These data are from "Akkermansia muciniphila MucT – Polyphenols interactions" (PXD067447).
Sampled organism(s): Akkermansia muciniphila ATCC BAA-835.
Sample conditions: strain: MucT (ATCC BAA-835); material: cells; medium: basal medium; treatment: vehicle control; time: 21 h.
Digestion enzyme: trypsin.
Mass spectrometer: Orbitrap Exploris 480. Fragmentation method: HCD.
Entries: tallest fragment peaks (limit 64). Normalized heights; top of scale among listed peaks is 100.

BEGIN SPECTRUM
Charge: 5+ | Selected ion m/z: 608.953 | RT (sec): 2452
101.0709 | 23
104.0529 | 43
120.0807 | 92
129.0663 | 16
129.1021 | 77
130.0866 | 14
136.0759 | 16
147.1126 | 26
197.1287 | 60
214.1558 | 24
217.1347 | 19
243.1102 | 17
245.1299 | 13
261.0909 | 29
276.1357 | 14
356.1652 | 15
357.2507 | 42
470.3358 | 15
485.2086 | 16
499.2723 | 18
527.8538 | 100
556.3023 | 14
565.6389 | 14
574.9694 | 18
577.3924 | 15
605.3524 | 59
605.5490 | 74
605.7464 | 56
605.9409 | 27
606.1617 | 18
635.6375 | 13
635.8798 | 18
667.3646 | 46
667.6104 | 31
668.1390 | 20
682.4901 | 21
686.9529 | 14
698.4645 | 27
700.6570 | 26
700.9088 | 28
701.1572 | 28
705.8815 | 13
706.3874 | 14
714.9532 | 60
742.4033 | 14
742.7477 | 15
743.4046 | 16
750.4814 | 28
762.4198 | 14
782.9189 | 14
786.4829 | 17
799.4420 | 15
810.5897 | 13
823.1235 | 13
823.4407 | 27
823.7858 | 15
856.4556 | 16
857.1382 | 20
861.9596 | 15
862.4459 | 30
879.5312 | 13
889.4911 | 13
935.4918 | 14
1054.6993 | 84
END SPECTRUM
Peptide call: QIMELGAKDAKVDAAAGAFVPFKLVLPLK
Assignment confidence: 0.90
Modifications: none | Chemical formula: C142H234N34O37S | Intensity explained: 65% | Cleavages seen: 9 of 28 | Organism: Akkermansia muciniphila
Peak assignments:
147.1126,y(1)
357.2507,y(3)
470.3358,y(4)
682.4901,y(6)
810.5897,y(7)
1054.6993,y(9)
527.8538,y(9)++
577.3924,y(10)++
714.9532,y(13)++
750.4814,y(14)++
129.1021,y(1)-H2O
130.0866,y(1)-NH3
356.1652,b(3)-NH3
485.2086,b(4)-NH3
861.9596,b(18)-H2O++
862.4459,b(18)-NH3++
935.4918,b(19)-H2O++
101.0709,a(1)
214.1558,a(2)
605.3524,precursor-H2O^5
605.5490,precursor-NH3^5
129.0663,internal-GA
197.1287,internal-VP
217.1347,internal-PF-CO
245.1299,internal-PF
261.0909,internal-ME
276.1357,internal-GAF
698.4645,internal-PFKLVL
104.0529,M immonium
120.0807,F immonium
605.7464,precursor-NH3^5 isotope